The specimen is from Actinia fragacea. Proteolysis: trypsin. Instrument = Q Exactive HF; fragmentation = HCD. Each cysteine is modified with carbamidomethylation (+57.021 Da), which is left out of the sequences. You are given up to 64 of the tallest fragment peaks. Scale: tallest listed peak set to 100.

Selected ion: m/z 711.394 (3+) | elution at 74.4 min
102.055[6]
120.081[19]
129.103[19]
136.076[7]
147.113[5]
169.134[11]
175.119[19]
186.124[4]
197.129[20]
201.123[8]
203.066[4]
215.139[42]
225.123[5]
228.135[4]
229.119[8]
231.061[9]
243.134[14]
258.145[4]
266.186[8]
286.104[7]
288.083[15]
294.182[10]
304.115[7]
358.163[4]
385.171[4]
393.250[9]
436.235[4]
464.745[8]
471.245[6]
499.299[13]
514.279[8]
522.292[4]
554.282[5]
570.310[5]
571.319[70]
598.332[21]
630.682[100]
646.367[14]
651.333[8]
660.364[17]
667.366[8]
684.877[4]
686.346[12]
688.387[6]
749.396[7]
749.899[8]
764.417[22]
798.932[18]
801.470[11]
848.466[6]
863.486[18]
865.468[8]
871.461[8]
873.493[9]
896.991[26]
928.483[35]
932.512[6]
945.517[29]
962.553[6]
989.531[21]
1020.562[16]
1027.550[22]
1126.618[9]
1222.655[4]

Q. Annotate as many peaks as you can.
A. y1+ 175.12 | y5+ 571.32 | y6+ 686.35 | y8+ 871.46 | y8++ 436.24 | y9+ 928.48 | y9++ 464.75 | y10+ 1027.55 | y10++ 514.28 | y11+ 1126.62 | y13++ 684.88 | y14++ 749.40 | y15++ 798.93 | y16++ 848.47 | y17++ 896.99 | y17+++ 598.33 | y18++ 945.52 | y18+++ 630.68 | b2+ 243.13 | b7+ 764.42 | b2-H2O+ 225.12 | a1+ 102.06 | a2+ 215.14 | int. PV-CO 169.13 | int. GK 186.12 | int. PV 197.13 | int. VE-CO 201.12 | int. VE 229.12 | int. PPV 294.18 | int. VEE 358.16 | int. PPVV 393.25 | int. VEEL 471.25 | int. PPVVE 522.29 | int. PVVEE 554.28 | int. PPVVEE 651.33 | int. PVVEEL 667.37 | y14++ 13C 749.90

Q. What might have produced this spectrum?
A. ELPPVVEELVVGGKDPLADR
Confidence: 99%